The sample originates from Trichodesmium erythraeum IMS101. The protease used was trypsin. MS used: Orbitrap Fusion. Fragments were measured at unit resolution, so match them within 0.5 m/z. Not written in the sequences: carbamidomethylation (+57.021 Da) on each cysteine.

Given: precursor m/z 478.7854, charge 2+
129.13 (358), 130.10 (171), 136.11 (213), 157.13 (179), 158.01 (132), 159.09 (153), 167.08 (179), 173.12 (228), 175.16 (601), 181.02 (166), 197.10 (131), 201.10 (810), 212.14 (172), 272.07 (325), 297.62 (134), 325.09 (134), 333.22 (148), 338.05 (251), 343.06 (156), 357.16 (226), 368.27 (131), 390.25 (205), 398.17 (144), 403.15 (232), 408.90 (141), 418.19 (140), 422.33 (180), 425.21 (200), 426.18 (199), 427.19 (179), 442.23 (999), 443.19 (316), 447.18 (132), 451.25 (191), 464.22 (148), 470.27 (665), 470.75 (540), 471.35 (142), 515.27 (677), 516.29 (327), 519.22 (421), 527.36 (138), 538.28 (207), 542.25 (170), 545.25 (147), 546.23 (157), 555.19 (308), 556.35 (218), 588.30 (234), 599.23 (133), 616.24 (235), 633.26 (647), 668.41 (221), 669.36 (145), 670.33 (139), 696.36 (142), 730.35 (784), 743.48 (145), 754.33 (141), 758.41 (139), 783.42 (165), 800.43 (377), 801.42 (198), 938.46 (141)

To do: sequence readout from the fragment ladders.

The neutral mass of the precursor (m/z 478.7854, 2+) is 955.556 Da.

From a start of water plus a proton (19.018), the y ions read from the C-terminal end:
y1 175.16: +156.14 = R
y? 515.27: +340.11 = a gap, not read here
y? 743.48: +228.21 = a gap that could be D + L/I, or E + V, or M + P, or N + N
y? 800.43: +56.95 = G
Last y ion to whole peptide (MH+): 156.13 = R

b series, reading in from the N-terminus, initial value a proton (1.007):
b? 442.23: +441.22 = a gap, not read here
b? 555.19: +112.96 = L/I
b? 668.41: +113.22 = L/I
Taking water and the last b ion from MH+ leaves 270.14 = a gap that could be N + R

The complement of y 175.16 lies 114.00 from b 668.41: N

That gives RG{228.21}LLNR; these steps do not settle the rest. L stands for leucine or isoleucine, which have the same mass.

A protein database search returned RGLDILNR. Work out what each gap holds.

The gap of 228.21 is LD, calculated 228.111.
Whole peptide: calculated 955.556 Da, measured 955.556.

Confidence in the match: 99%
Labelled peaks: 129.13 = a1, 157.13 = y1-H2O, 175.16 = y1, 197.10 = b2-NH3, 272.07 = y2-NH3, 425.21 = b4-NH3, 442.23 = b4, 443.19 = b4 isotope, 470.75 = p-NH3++, 515.27 = y4, 538.28 = b5-NH3, 555.19 = b5, 668.41 = b6, 743.48 = y6, 783.42 = y7-NH3, 800.43 = y7, 801.42 = y7 isotope